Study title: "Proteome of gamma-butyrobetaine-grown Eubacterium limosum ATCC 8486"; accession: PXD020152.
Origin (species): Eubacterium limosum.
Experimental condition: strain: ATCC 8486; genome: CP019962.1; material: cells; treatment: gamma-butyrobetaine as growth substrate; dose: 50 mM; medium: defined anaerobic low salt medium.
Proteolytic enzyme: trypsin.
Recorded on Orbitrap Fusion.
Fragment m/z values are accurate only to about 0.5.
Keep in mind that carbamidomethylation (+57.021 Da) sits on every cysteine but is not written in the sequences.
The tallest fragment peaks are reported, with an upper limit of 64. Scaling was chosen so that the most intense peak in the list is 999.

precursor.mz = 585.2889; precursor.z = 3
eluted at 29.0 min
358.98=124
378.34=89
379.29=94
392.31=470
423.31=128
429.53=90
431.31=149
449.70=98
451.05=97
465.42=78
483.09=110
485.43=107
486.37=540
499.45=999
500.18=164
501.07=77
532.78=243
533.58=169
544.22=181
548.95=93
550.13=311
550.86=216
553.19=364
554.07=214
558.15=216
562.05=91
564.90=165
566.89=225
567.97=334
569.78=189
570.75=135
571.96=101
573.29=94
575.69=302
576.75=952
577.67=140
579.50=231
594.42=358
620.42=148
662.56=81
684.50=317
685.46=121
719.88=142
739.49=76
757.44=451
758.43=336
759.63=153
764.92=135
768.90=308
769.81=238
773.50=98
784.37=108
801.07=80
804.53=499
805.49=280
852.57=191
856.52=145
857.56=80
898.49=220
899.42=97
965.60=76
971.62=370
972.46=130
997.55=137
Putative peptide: HGASPGLYDVYYNVAK
Assignment confidence: 99%
Other contenders: n/a
Modifications: none
Molecular formula: C81H116N20O24
Calculated monoisotopic mass: 1752.8471 Da
Mass error: -1.3 ppm
Bonds covered: 8 of 15
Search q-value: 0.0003
Protein: Glycosyl transferase family 2 (B2M23_07250, A0AAC9QTE5)
Residues: 419-434
Organism: Eubacterium limosum
Order not fixed by the main ion series: H1-L7, N13-V14
Peak labels:
499.45 → b10^2
486.37 → y8^2
804.53 → b15^2
392.31 → b8^2
757.44 → y6
971.62 → y8
594.42 → y5
567.97 → y9^2
768.90 → b14^2
579.50 → prec-H2O^3
898.49 → b9
431.31 → y4
620.42 → b7
856.52 → y7
997.55 → b10
972.46 → y8+i
449.70 → b9^2
899.42 → b9+i
662.56 → b12^2
857.56 → y7+i
739.49 → y6-H2O